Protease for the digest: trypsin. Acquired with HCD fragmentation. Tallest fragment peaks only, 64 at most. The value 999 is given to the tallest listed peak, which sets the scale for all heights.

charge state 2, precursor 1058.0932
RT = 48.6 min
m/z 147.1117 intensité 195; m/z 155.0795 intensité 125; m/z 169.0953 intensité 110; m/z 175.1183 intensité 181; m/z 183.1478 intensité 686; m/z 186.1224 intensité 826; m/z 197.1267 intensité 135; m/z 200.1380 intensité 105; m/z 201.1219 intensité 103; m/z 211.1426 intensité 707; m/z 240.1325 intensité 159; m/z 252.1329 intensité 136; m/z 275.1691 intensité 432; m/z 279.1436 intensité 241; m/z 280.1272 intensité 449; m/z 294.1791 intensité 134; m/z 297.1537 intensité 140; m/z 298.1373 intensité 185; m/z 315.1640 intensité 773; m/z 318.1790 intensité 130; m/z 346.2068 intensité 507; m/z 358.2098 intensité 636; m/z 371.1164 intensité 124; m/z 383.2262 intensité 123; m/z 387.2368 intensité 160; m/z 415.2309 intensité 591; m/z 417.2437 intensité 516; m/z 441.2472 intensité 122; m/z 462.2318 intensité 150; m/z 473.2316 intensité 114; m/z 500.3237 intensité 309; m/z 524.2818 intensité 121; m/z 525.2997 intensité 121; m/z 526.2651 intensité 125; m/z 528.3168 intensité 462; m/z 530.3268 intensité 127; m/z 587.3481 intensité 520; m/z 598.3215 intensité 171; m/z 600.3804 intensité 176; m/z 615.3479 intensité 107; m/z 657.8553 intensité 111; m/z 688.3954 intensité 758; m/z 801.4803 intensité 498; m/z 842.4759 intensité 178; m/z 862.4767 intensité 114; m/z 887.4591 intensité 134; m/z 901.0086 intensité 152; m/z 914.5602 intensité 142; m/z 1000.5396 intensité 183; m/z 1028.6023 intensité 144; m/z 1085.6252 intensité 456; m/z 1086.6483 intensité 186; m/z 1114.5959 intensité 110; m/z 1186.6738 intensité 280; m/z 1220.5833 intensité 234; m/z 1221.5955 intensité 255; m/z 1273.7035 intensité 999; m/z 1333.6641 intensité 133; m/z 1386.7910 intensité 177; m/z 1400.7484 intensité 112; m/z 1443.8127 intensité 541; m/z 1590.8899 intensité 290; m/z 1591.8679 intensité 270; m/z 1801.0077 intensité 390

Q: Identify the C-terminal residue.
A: Lysine [K].

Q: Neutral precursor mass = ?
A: The calculation (m/z − 1.00728) × 2 returns 2114.172 Da.

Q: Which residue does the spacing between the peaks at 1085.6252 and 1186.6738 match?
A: The distance between the peaks is 101.0486, which fits the residue mass of threonine (T), 101.0477.

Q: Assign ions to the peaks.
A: 147.1117 -> y1 | 275.1691 -> y3 | 346.2068 -> y4 | 417.2437 -> y5 | 530.3268 -> y6 | 587.3481 -> y7 | 688.3954 -> y8 | 801.4803 -> y9 | 914.5602 -> y10 | 1028.6023 -> y11 | 1085.6252 -> y12 | 1186.6738 -> y13 | 1273.7035 -> y14 | 1386.7910 -> y15 | 1443.8127 -> y16 | 1590.8899 -> y17 | 1801.0077 -> y19 | 901.0086 -> y19++ | 186.1224 -> b1 | 315.1640 -> b2 | 525.2997 -> b4 | 842.4759 -> b7 | 657.8553 -> b12++ | 200.1380 -> y2-H2O | 201.1219 -> y2-NH3 | 297.1537 -> b2-H2O | 298.1373 -> b2-NH3 | 183.1478 -> internal-PL-CO | 211.1426 -> internal-PL | 318.1790 -> internal-LFG | 358.2098 -> internal-PLF | 415.2309 -> internal-PLFG | 528.3168 -> internal-PLFGI | 615.3479 -> internal-PLFGIS

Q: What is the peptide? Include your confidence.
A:
* [+57.0215]-KEPLFGISTGNIITGLAAGAK: 90%